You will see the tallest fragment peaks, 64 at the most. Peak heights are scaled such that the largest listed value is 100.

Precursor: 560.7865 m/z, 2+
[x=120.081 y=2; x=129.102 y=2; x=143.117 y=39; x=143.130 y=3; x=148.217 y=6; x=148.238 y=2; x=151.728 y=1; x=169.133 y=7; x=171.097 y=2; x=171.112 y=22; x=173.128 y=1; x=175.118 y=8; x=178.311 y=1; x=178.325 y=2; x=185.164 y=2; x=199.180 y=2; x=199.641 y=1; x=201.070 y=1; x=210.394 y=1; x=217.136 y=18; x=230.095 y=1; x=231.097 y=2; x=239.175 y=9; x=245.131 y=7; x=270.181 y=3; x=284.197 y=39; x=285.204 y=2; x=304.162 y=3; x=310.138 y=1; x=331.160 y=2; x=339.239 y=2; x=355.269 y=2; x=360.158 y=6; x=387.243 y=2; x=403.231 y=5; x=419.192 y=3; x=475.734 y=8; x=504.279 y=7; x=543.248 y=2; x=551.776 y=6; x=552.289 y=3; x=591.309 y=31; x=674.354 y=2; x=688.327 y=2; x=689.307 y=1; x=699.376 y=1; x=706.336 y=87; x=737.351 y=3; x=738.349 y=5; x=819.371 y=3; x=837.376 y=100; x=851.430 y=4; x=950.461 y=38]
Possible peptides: {"GLLMDSTVER": "99%"}
Elemental formula: C46H81N13O17S
Theoretical neutral mass: 1119.5594 Da
Precursor error: -0.9 ppm
Explained intensity: 84%
Backbone bonds with an ion: 8 of 9
Stretches of unproven order: G1-L2
Fragment annotation: 143.117 a2; 171.112 b2; 175.118 y1; 217.136 internal-LM-CO; 245.131 internal-LM; 284.197 b3; 304.162 y2; 360.158 internal-LMD; 403.231 y3; 419.192 y7++; 475.734 y8++; 504.279 y4; 551.776 precursor-H2O++; 591.309 y5; 688.327 y6-H2O; 689.307 y6-NH3; 706.336 y6; 819.371 y7-H2O; 837.376 y7; 950.461 y8

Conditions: The study's record names Yarrowia lipolytica and Rhodotorula toruloides. Conditions of this sample: strain: IFO0880; material: cells; method: label-free data-dependent acquisition, Orbitrap Fusion Lumos. The peptides result from digestion with trypsin. Ions fragmented via HCD.